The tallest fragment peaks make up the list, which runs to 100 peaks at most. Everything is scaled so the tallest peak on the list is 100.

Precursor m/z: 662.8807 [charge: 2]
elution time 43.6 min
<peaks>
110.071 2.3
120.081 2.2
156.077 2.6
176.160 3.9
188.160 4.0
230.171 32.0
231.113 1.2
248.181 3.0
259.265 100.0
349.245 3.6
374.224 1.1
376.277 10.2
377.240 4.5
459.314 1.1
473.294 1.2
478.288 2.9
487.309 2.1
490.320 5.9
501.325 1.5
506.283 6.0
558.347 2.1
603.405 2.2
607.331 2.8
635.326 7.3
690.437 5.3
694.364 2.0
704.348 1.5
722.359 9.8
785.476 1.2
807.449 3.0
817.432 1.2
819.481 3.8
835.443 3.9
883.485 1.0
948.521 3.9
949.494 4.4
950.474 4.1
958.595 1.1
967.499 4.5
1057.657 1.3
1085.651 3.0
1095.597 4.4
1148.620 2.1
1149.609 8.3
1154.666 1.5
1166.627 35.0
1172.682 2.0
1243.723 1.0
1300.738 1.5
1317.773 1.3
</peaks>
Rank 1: [+229.1629]-FEESINK[+229.1629] (confident, 99%)
Mods: a TMT 6/10/11-plex tag on the N-terminus and a TMT 6/10/11-plex tag on K7 | Molecular formula: C54[13C]8H99N11[15N]2O18 | Mass error: +2.1 ppm | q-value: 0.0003 | Species: Bacillus subtilis | Residues the ladder does not order: none
Ions assigned: 120.081 (immonium F), 230.171 (whole tag), 349.245 (a1), 376.277 (y1), 377.240 (b1), 473.294 (y2-17), 478.288 (a2), 490.320 (y2), 506.283 (b2), 603.405 (y3), 607.331 (a3), 635.326 (b3), 690.437 (y4), 694.364 (a4), 704.348 (b4-18), 722.359 (b4), 807.449 (a5), 817.432 (b5-18), 819.481 (y5), 835.443 (b5), 948.521 (y6), 949.494 (b6)

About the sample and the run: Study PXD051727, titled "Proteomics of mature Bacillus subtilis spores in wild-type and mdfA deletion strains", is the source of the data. Species sampled: Bacillus subtilis PY79. The study asks how metabolic differentiation during sporulation, which depends on the mdfA (yjbA) gene, affects the proteome of mature Bacillus subtilis spores. Wild-type and mdfA deletion spores were labelled with two TMT10plex tags (129C and 130N), combined, and split into eight high-pH reversed-phase fractions. Enzyme used for proteolysis: trypsin. Spectrometer: Orbitrap Fusion.